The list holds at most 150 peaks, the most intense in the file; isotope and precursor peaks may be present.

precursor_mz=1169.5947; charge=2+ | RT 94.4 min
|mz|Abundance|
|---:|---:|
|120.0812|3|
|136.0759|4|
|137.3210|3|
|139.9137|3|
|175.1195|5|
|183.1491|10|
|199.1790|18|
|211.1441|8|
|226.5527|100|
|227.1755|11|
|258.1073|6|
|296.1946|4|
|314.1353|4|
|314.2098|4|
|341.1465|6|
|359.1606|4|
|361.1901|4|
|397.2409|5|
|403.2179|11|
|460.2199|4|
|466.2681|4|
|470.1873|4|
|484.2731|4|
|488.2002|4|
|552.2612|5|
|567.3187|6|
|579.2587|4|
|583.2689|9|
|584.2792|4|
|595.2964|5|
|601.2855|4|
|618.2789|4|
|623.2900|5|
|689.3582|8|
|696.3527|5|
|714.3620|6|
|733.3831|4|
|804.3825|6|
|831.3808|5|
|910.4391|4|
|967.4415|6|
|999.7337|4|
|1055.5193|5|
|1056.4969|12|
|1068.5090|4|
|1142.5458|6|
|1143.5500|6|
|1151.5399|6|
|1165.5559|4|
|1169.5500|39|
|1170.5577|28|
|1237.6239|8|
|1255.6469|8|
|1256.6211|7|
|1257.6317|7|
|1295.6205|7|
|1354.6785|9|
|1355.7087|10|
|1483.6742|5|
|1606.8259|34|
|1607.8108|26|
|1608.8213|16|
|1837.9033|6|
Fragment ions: imm. F 120.0812, imm. Y 136.0759, a2 199.1790, b2 227.1755, b3-H2O 296.1946, b3 314.2098, b5-H2O 484.2731, y6 689.3582, y12-NH3++ 696.3527, b7-H2O 714.3620, y7 804.3825, y16-NH3++ 910.4391, y8 967.4415, y19++ 1056.4969, y9 1068.5090, y11 1295.6205, b13-NH3 1354.6785, y14 1606.8259
Peptide: LLSSTTEPTINITYDHSIVSF (confidence 0.90)
Molecular formula: C105H164N24O36
Theoretical neutral mass: 2337.1740 Da
Mass error: +0.4 ppm
Matched intensity: 26%
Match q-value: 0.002
Stretches of unproven order: S4-E7, P8-I10, N11-I12, H16-F21

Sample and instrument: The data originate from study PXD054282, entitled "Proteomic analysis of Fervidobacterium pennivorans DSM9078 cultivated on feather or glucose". The sample derives from Fervidobacterium pennivorans DSM 9078. The sample was digested using trypsin. The mass spectrometer used for acquisition was Orbitrap Exploris 480.